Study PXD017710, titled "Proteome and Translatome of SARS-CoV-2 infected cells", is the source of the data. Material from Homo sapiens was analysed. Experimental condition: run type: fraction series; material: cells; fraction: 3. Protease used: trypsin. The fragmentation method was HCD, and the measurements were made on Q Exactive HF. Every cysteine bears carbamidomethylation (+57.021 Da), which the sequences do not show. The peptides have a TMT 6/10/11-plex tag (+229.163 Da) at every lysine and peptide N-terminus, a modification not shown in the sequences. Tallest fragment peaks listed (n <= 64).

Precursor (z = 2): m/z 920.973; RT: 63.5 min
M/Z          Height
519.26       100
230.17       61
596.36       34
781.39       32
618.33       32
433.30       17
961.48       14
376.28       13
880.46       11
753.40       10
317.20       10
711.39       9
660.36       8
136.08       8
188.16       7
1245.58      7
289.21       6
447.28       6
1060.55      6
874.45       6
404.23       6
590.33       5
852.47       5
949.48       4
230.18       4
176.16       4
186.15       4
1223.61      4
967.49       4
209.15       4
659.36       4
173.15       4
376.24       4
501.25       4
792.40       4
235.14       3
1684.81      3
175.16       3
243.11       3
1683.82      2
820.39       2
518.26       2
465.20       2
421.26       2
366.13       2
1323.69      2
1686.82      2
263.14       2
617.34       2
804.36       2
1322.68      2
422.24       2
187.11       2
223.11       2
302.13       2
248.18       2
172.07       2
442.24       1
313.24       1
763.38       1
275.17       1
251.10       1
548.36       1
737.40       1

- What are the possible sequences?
    SSDVYVSYDYGK	firm

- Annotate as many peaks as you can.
  imm(Y) (136.08), internal VS (187.11), internal SY-CO (223.11), whole tag (230.17), internal VY-CO (235.14), internal SY (251.10), internal VY (263.14), a1+ (289.21), internal SDV (302.13), b1+ (317.20), internal SYD (366.13), a2+ (376.24), y1+ (376.28), b2+ (404.23), y2+ (433.30), internal SDVY (465.20), b3-H2O+ (501.25), b3+ (519.26), a4+ (590.33), y3+ (596.36), b4+ (618.33), y4+ (711.39), a5+ (753.40), b5-H2O+ (763.38), b5+ (781.39), a6+ (852.47), y5+ (874.45), b6+ (880.46), b7-H2O+ (949.48), y6+ (961.48), b7+ (967.49), y7+ (1060.55), y8+ (1223.61), b9+ (1245.58), y9+ (1322.68), y9+ M+1 (1323.69)

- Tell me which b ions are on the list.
  b1, b2, b3, b4, b5, b6, b7 and b9.